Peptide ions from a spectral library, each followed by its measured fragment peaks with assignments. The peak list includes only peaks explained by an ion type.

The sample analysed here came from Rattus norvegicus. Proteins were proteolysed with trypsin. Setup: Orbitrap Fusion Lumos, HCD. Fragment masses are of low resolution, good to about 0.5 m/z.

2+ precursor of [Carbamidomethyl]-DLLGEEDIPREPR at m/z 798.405
mz=145.1 int=4 annotation=a1
mz=173.1 int=3 annotation=b1
mz=175.1 int=14 annotation=y1
mz=254.1 int=6 annotation=y2-18
mz=258.1 int=54 annotation=a2
mz=272.2 int=100 annotation=y2
mz=286.1 int=31 annotation=b2
mz=383.2 int=6 annotation=y3-18
mz=384.4 int=26 annotation=y6(2+)
mz=399.2 int=9 annotation=b3
mz=456.2 int=4 annotation=b4
mz=585.3 int=4 annotation=b5
mz=637.2 int=17 annotation=y5-17
mz=654.4 int=11 annotation=y5
mz=712.3 int=13 annotation=y12(2+)
mz=750.4 int=5 annotation=y6-17
mz=767.4 int=14 annotation=y6
mz=768.5 int=6 annotation=y6 M+1
mz=829.4 int=4 annotation=b7
mz=865.5 int=4 annotation=y7-17
mz=1180.6 int=9 annotation=y10-17
mz=1181.6 int=6 annotation=y10-17 M+1
mz=1296.7 int=5 annotation=a11
mz=1324.5 int=6 annotation=b11
mz=1325.6 int=3 annotation=b11 M+1
Confidence: 85%

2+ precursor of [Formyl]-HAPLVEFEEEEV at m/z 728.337
mz=118.1 int=44 annotation=y1
mz=120.1 int=59 annotation=imm F
mz=166.1 int=26 annotation=b1
mz=219.1 int=28 annotation=b2-18
mz=237.1 int=94 annotation=b2
mz=334.1 int=43 annotation=b3
mz=447.2 int=93 annotation=b4
mz=448.2 int=25 annotation=b4 M+1
mz=518.2 int=42 annotation=a5
mz=528.3 int=49 annotation=b5-18
mz=546.3 int=90 annotation=b5
mz=675.3 int=100 annotation=b6
mz=676.3 int=39 annotation=b6 M+1
mz=822.4 int=33 annotation=b7
mz=951.4 int=60 annotation=b8
Confidence: 90%